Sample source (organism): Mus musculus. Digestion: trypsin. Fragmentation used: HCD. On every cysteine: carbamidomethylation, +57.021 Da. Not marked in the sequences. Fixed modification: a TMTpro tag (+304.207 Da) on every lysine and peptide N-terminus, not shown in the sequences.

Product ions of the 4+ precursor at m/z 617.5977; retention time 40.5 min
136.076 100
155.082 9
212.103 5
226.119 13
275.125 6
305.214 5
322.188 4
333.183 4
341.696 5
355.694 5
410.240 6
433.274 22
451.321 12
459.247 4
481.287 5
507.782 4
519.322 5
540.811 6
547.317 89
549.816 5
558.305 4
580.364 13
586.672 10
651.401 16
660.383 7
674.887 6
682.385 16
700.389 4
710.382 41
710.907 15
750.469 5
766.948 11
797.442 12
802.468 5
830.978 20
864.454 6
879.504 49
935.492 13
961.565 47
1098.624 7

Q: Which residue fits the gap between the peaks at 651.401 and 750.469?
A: The interval measures 99.068 and matches valine (V), residue mass 99.068.

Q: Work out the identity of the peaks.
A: 451.321 y1 +K, 580.364 y2 +E, 651.401 y3 +A, 750.469 y4 +V, 961.565 y6 +PN, 481.287 y6++, 1098.624 y7 +H, 549.816 y7++, 674.887 y9++ +IH, 766.948 y11++ +IA, 802.468 y12++ +A, 830.978 y13++ +G, 879.504 y14++ +P, 586.672 y14+++, 433.274 b1 +Q, 547.317 b2 +N, 710.382 b3 +Y, 864.454 b5 +PG, 935.492 b6 +A, 540.811 y7-H2O++, 519.322 a2, 682.385 a3, 155.082 int. PG, 212.103 int. PN, 226.119 int. PGA, 275.125 int. HH, 322.188 int. AIH, 410.240 int. PGAIA, 459.247 int. AIHH, 136.076 immonium Y, 305.214 cleaved tag

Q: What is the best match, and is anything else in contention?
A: QNYPGAIAIHHPNVAEK - 99%

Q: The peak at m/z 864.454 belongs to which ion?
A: The signal at m/z 864.454 is annotated b5: the first 5 residues (QNYPG), charge 1+.

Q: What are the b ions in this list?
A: b1, b2, b3, b5 and b6.

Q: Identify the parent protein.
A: Protease 1 (P15636, Achromobacter lyticus), residues 344 to 360.

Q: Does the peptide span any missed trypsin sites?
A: No.